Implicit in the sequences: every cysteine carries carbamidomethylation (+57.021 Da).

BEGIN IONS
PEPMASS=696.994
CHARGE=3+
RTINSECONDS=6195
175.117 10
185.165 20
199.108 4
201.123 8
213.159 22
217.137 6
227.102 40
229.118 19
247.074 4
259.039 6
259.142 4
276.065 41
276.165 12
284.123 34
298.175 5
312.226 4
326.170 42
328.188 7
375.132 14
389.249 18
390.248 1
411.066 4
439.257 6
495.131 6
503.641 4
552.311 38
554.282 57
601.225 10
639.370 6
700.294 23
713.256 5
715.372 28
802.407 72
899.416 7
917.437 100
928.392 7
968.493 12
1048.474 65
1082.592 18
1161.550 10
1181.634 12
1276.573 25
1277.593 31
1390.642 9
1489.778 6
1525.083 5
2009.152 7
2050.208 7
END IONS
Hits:
1. DCVPEVIDLMDSYYLTR	0.99
Mods: only the fixed ones
Molecular formula: C91H141N21O31S2
Calculated mass: 2087.9544 Da
Bonds covered: 14 of 16
Measured neutral mass: 2087.960 Da
Order not fixed by the main ion series: D1-C2, P4-E5
Ion assignments: y1 175.117, y2 276.165, y3 389.249, y4 552.311, y5 715.372, y6 802.407, y7 917.437, y8 1048.474, y9 1161.550, y10 1276.573, b2 276.065, b3 375.132, b5 601.225, b6 700.294, y2-NH3 259.142, y7-H2O 899.416, int(VI-CO) 185.165, int(PE-CO) 199.108, int(EV-CO) 201.123, int(VI) 213.159, int(PE) 227.102, int(EV) 229.118, int(MD) 247.074, int(VPE) 326.170, int(PEVID) 554.282

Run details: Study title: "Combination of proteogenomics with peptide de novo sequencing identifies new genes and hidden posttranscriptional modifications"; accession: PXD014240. Organism: Sordaria macrospora. Recorded for this sample: strain: R19027 (wild type); genotype: wild type; genome: PRJNA391581; material: mycelium; time: 7 days; medium: BMM liquid medium; method: trypsin digestion, pH 8. The proteins had been digested by trypsin.